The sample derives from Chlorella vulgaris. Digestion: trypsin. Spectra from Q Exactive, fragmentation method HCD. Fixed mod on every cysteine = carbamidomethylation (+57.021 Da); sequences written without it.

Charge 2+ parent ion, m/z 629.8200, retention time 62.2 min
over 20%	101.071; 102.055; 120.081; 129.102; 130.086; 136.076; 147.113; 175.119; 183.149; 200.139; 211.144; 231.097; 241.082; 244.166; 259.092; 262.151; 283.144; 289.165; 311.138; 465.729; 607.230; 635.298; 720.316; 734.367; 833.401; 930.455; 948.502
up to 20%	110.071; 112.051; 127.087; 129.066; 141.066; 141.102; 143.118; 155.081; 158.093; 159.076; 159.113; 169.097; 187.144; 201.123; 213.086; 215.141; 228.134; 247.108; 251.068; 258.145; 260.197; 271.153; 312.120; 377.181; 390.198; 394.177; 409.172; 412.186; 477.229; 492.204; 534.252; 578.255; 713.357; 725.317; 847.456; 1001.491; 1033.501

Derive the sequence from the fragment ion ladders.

The precursor appears at m/z 629.8200 with charge 2+; its neutral mass is 1257.625 Da.

With water plus a proton (19.018) as the starting point, the y ladder from the C-terminus reads:
y1 147.113: +128.095 = K
y3 390.198: +243.085 = a gap that fits D + Q, or E + N, or G + W (order open)
y4 477.229: +87.031 = S
y5 534.252: +57.023 = G
y6 635.298: +101.046 = T
y7 734.367: +99.069 = V
y8 847.456: +113.089 = L/I
y9 948.502: +101.046 = T
From the final y ion to the whole peptide (MH+): 310.13 = a gap that fits F + Y (order open)

b series, N-terminal residue first, counted from a proton (1.007):
b2 311.138: +310.131 = a gap that fits F + Y (order open)
b3 412.186: +101.048 = T

The steps fix [gap 310.131]TLVTGS[gap 243.085]K, where a mass stands for residues that they leave open. Read L as L or I.

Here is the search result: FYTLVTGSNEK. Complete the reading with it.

310.131 = FY (calculated 310.132)
243.085 = NE (calculated 243.086)
Whole peptide: calculated 1257.624 Da, measured 1257.625.

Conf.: 99%
Peak assignments:
102.06	Imm-E
120.08	Imm-F
129.10	y1-18
130.09	y1-17
136.08	Imm-Y
147.11	y1
258.15	y2-18
283.14	a2
311.14	b2
390.20	y3
394.18	b3-18
412.19	b3
477.23	y4
534.25	y5
635.30	y6
734.37	y7
847.46	y8
948.50	y9